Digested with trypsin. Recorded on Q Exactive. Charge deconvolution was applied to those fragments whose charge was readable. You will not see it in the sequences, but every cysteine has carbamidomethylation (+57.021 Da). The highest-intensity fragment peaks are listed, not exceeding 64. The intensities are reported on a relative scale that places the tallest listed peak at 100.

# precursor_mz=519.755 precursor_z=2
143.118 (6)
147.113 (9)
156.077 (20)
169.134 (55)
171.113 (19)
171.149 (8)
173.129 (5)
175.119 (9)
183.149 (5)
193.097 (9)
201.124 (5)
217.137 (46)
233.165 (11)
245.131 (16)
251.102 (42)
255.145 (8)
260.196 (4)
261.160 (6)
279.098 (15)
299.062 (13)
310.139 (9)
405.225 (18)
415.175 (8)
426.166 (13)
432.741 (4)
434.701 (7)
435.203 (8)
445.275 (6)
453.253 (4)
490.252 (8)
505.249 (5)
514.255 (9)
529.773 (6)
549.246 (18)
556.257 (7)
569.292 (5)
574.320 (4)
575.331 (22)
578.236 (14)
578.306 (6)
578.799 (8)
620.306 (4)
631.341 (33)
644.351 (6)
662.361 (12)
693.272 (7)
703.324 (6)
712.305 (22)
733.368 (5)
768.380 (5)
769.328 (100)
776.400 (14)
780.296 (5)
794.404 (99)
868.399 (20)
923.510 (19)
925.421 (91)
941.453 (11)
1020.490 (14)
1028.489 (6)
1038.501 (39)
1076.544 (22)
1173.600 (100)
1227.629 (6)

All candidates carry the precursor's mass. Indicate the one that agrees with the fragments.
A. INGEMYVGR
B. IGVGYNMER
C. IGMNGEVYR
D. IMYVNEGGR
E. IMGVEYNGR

The answer is B, IGVGYNMER. Ion types: b and y; matched: 2 for A, 9 for B, 5 for C, 3 for D and 3 for E.

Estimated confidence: 0.99
Peak annotations:
| m/z | ion |
|---|---|
| 143.118 | a2 |
| 171.113 | b2 |
| 175.119 | y1 |
| 434.701 | y7 2+ |
| 435.203 | y3 |
| 549.246 | y4 |
| 712.305 | y5 |
| 769.328 | y6 |
| 868.399 | y7 |
| 925.421 | y8 |
| 1038.501 | precursor |